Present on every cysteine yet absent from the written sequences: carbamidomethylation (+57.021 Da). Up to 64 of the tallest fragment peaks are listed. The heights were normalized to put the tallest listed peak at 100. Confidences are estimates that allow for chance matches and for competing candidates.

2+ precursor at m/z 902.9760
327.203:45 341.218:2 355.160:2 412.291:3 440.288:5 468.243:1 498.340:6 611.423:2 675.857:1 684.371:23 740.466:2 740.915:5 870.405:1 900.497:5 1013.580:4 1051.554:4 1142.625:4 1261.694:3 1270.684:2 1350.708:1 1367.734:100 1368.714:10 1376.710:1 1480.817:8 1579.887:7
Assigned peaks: y8 = 1051.554, y10 = 1261.694, y11 = 1376.710
Best candidate: ITDVDPIPYNLLFER - 60%

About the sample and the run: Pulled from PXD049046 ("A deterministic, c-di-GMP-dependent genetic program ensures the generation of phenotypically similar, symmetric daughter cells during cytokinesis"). The material is from Myxococcus xanthus. Recorded for this sample: material: cells; treatment: biotin 100 µM and cephalexin 35 µg/ml; time: 4 h; medium: 1% CTT liquid medium; extract: streptavidin enrichment of biotinylated proteins, on-bead tryptic digest. Enzyme: trypsin. Fragment spectra were generated by HCD and measured on Orbitrap Exploris 480.